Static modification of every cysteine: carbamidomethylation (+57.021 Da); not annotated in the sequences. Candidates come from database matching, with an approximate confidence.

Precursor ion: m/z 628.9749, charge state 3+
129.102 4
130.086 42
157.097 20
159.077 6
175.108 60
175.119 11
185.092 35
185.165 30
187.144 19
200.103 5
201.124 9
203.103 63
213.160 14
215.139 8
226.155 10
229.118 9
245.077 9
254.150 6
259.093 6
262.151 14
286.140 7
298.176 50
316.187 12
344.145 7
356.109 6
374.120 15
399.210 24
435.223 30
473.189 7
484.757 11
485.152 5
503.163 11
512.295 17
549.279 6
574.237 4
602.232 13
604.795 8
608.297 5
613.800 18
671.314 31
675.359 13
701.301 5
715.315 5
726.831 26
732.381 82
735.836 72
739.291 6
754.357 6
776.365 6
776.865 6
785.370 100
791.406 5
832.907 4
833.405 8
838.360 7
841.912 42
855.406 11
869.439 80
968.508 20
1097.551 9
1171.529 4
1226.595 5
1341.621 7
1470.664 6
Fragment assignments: 175.119 [y1+], 262.151 [y2+], 399.210 [y3+], 512.295 [y4+], 675.359 [y5+], 732.381 [y6+], 869.439 [y7+], 435.223 [y7++], 968.508 [y8+], 484.757 [y8++], 1097.551 [y9+], 549.279 [y9++], 1226.595 [y10+], 613.800 [y10++], 1341.621 [y11+], 671.314 [y11++], 1470.664 [y12+], 735.836 [y12++], 785.370 [y13++], 841.912 [y14++], 203.103 [b2+], 316.187 [b3+], 604.795 [y10-H2O++], 726.831 [y12-H2O++], 776.365 [y13-H2O++], 832.907 [y14-H2O++], 833.405 [y14-NH3++], 185.092 [b2-H2O+], 298.176 [b3-H2O+], 175.108 [a2+], 185.165 [internal IV-CO], 187.144 [internal TI-CO], 201.124 [internal VE-CO], 213.160 [internal IV], 215.139 [internal TI], 229.118 [internal VE], 245.077 [internal ED], 259.093 [internal EE], 344.145 [internal VED], 356.109 [internal EDE-H2O], 374.120 [internal EDE], 473.189 [internal VEDE], 503.163 [internal EDEE], 776.865 [y13-H2O++ isotope]
Leading candidate: TTIVEDEEVHGYIHSR
Assignment confidence: 99%
Alternative assignments: none found
Mods: none
Formula: C81H125N23O29
Theoretical neutral mass: 1883.9014 Da
Precursor error: +0.8 ppm
Intensity explained: 85%
Source protein: Fumarate reductase flavoprotein subunit (frdA, A0AA86AJI6)
Location: 124-139
Protein's organism: Sulfurospirillum multivorans
Neutral mass: 1883.903 Da
Order taken from the database: none

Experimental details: The study covers Sulfurospirillum multivorans and Sulfurospirillum cavolei NBRC 109482. Recorded for this sample: material: cells; extract: crude extract, short SDS gel cleanup. enzyme=trypsin. Instrument: Orbitrap Fusion, HCD.